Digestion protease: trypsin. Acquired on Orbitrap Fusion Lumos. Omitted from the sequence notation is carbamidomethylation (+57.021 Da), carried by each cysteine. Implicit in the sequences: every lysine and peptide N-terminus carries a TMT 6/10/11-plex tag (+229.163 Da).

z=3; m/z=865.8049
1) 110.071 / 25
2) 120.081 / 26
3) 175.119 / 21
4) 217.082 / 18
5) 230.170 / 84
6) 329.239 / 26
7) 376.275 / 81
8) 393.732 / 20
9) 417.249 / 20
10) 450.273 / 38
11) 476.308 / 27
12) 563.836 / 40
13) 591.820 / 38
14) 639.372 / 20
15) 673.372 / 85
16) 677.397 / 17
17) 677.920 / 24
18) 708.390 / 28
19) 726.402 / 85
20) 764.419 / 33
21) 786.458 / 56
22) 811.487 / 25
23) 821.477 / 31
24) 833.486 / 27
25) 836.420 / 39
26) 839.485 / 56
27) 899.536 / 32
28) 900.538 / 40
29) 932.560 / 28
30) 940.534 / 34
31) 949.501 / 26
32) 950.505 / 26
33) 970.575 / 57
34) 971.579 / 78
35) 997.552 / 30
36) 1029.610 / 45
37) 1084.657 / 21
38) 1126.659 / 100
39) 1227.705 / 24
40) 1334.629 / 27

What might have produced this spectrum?
- VFYSITGQGADTPPVGVFIIER (very strong)

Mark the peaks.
{"1126.659": "y10", "726.402": "b4", "230.170": "whole tag", "839.485": "b5", "1029.610": "y9", "563.836": "y10^2", "450.273": "int(PPVGV)", "940.534": "b6", "821.477": "b5-18", "997.552": "b7", "932.560": "y8", "708.390": "b4-18", "476.308": "b2", "833.486": "y7", "120.081": "imm(F)", "329.239": "b1", "811.487": "a5", "1227.705": "y11", "175.119": "y1", "417.249": "y3", "639.372": "b3", "217.082": "int(DT)", "677.397": "y5"}

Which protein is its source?
Cadherin-1 (CDH1, A0ABI7W4I5), residues 165 to 186.

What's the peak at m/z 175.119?
The annotation at m/z 175.119 is y1, which stands for the last residue (R), charge 1+.

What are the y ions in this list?
y1, y3, y5, y7, y8, y9, y10 and y11.